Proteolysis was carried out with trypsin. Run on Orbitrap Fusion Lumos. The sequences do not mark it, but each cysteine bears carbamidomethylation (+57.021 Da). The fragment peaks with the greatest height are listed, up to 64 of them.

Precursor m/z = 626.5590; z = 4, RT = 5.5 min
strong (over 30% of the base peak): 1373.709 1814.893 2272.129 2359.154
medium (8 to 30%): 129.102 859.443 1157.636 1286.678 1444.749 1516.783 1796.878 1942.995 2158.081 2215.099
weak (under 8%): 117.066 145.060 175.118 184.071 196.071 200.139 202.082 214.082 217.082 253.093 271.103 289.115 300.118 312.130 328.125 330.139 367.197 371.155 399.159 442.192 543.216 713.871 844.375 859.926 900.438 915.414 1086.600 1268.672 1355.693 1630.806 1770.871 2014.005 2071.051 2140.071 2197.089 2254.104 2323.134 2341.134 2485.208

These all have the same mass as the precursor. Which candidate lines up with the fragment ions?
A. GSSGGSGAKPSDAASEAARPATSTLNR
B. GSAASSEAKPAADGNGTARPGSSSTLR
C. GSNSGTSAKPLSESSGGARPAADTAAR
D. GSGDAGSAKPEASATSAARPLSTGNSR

A, which is GSSGGSGAKPSDAASEAARPATSTLNR. Looking at matched b and y ions, we get 15 for A, 4 for B, 4 for C and 4 for D.

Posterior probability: 99%
Labelled peaks:
117.07	a2+
145.06	b2+
175.12	y1+
184.07	int(SGG-H2O)
200.14	int(AK)
202.08	int(SGG)
214.08	b3-H2O+
217.08	int(SE)
271.10	b4-H2O+
289.12	b4+
300.12	int(PSD)
328.13	b5-H2O+
371.16	int(PSDA)
442.19	int(PSDAA)
543.22	b8-H2O+
713.87	y14-H2O++
1086.60	y10+
1157.64	y11+
1268.67	y12-H2O+
1286.68	y12+
1355.69	y13-H2O+
1373.71	y13+
1444.75	y14+
1630.81	y16+
1796.88	y18-H2O+
1814.89	y18+
1943.00	y19+
2071.05	y21+
2140.07	y22-H2O+
2158.08	y22+
2254.10	y24-H2O+
2272.13	y24+
2341.13	y25-H2O+
2359.15	y25+